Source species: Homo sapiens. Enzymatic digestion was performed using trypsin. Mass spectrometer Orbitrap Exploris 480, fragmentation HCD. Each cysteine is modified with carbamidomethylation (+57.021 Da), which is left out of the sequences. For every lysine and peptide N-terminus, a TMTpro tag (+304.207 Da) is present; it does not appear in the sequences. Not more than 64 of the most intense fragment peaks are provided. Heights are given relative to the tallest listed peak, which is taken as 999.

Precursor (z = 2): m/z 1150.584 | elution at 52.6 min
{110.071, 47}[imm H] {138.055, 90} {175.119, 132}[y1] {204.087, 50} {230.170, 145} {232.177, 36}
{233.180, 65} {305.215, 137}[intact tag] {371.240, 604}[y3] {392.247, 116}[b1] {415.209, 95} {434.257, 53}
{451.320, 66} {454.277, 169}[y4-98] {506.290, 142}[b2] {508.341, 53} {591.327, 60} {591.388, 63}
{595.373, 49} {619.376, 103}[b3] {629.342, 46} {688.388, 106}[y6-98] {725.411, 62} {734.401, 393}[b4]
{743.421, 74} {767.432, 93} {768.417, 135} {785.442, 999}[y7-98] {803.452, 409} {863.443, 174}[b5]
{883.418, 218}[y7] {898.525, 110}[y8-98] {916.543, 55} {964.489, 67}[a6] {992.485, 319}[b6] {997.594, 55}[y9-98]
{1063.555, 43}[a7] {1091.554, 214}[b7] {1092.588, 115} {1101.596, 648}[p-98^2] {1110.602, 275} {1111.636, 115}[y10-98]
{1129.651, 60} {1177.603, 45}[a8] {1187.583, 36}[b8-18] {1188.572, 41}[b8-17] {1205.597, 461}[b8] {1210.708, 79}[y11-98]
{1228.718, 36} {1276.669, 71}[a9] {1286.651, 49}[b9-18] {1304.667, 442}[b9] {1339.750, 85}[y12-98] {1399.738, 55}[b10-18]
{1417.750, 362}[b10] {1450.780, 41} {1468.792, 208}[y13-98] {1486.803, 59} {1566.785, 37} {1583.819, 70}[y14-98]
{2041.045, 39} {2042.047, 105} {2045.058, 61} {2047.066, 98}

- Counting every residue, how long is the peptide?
  17 residues.

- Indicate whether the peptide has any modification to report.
  Yep: phosphorylation on T14.

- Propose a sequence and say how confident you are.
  {"SNLDEEVNVIPPHT[Phospho]PVR": "very high"}